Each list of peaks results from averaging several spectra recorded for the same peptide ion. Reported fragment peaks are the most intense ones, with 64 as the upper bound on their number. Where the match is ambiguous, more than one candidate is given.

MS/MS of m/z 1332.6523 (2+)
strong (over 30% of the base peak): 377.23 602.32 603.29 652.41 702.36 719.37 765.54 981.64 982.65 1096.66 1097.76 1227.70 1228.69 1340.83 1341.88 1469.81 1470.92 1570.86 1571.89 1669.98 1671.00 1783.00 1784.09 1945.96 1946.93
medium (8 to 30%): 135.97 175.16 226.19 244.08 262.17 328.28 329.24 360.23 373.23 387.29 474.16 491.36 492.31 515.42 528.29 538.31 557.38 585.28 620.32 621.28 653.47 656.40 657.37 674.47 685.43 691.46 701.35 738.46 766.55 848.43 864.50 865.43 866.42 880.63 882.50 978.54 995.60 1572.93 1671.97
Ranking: {"ENFNDVYIVTELMDTDLHQIVR": "confident, 99%"}
Formula: C117H182N30O39S; Intensity explained: 77%; Bonds covered: 17 of 21
Fragment ions:
  175.16 y_1
  226.19 b_2-H2O
  244.08 b_2
  373.23 b_3-H2O
  387.29 y_3
  515.42 y_4
  602.32 b_5-H2O
  620.32 b_5
  652.41 y_5
  653.47 y_5 M+1
  691.46 a_6
  701.35 b_6-H2O
  702.36 b_6-NH3
  719.37 b_6
  765.54 y_6
  766.55 y_6 M+1
  864.50 b_7-H2O
  865.43 b_7-NH3
  866.42 b_7-NH3 M+1
  880.63 y_7
  882.50 b_7
  978.54 b_8-NH3
  981.64 y_8
  982.65 y_8 M+1
  995.60 b_8
  1096.66 y_9
  1097.76 y_9 M+1
  1227.70 y_10
  1228.69 y_10 M+1
  1340.83 y_11
  1341.88 y_11 M+1
  1469.81 y_12
  1470.92 y_12 M+1
  1570.86 y_13
  1571.89 y_13 M+1
  1669.98 y_14
  1671.00 y_14 M+1
  1783.00 y_15
  1784.09 y_15 M+1
  1945.96 y_16
  1946.93 y_16 M+1

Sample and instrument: Taxonomy: Zea mays. Fragmentation was carried out by HCD. Fragment tolerance: 0.5 m/z.